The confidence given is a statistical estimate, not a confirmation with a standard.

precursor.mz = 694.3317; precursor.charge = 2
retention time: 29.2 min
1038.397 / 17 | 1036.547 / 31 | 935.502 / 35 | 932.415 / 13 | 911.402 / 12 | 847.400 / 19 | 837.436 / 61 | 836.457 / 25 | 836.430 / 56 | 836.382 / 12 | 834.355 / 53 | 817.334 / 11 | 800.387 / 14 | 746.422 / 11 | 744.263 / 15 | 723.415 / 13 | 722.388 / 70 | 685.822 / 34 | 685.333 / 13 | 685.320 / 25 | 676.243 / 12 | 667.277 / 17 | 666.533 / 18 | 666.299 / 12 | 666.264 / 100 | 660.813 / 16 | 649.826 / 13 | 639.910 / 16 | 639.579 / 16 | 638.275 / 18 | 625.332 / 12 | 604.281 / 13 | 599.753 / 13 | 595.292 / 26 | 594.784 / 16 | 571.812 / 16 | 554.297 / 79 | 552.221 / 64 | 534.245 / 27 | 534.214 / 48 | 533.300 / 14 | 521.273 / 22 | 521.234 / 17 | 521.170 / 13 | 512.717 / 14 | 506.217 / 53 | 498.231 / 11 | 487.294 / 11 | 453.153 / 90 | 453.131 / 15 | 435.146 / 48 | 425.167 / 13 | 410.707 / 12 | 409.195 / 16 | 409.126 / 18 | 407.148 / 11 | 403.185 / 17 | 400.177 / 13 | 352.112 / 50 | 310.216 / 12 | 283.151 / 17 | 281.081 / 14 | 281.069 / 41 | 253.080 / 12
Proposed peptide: C[+39.9949]HATVNPAPFYK
Reliability: 0.75
Precursor neutral mass: 1386.649 Da
Fragment matches: a2 253.080; b2 281.069; b3 352.112; b4-18 435.146; b4 453.153; b5-18 534.214; b5 552.221; y4 554.297; y5 625.332; b6 666.264; parent-18(2+) 685.320; parent-17(2+) 685.822; y6 722.388; b8-17 817.334; b8 834.355; y7 836.430; y8 935.502; y9 1036.547

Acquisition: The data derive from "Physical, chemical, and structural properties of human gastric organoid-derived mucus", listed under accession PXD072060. The study covers Homo sapiens and Sus scrofa domesticus. Recorded for this sample: material: bioengineered gastric mucus (organoid air-liquid interface monolayer); strain: gastric organoid. Digestion protease: trypsin. The peptides were measured on Bruker Daltonics timsTOF series.